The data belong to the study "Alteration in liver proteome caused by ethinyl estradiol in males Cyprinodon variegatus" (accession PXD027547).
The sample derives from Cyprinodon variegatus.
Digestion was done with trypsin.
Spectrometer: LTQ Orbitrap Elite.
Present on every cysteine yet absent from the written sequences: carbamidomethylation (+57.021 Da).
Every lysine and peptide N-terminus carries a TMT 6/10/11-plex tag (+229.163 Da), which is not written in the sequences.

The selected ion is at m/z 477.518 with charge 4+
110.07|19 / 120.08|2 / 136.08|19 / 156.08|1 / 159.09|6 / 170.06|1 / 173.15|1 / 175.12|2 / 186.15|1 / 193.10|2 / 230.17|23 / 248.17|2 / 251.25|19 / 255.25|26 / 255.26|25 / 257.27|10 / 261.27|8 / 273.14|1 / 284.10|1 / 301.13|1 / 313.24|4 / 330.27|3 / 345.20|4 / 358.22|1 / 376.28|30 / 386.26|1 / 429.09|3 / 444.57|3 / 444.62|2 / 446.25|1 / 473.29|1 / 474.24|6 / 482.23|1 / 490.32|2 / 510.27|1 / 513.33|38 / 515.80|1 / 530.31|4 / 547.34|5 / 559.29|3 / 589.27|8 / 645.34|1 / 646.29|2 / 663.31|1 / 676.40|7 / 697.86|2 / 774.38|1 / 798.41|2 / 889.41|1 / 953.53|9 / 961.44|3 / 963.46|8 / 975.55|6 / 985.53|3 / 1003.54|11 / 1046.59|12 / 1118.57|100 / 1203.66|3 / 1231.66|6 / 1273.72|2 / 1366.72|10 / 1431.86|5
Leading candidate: DEN(deam)GKDIYHK
Reliability: almost certain, 99%
Other possibilities: none
Modifications: deamidation on N3; Formula: C76[13C]12H138N17[15N]3O26; Intensity explained: 61%; Precursor neutral mass: 1906.043 Da; Residues whose order the peaks leave open: none
Peak labels:
m/z 1118.57: b6
m/z 513.33: y2
m/z 376.28: y1
m/z 230.17: whole tag
m/z 136.08: immonium Y
m/z 110.07: immonium H
m/z 1003.54: b5
m/z 589.27: b3
m/z 676.40: y3
m/z 975.55: a5
m/z 1231.66: b7
m/z 474.24: b2
m/z 530.31: internal N(deam)GK
m/z 345.20: b1
m/z 1203.66: a7
m/z 985.53: b5-18
m/z 697.86: b8(2+)
m/z 646.29: b4
m/z 446.25: a2
m/z 645.34: internal N(deam)GKD
m/z 301.13: internal YH
m/z 473.29: internal KD
m/z 273.14: internal YH-28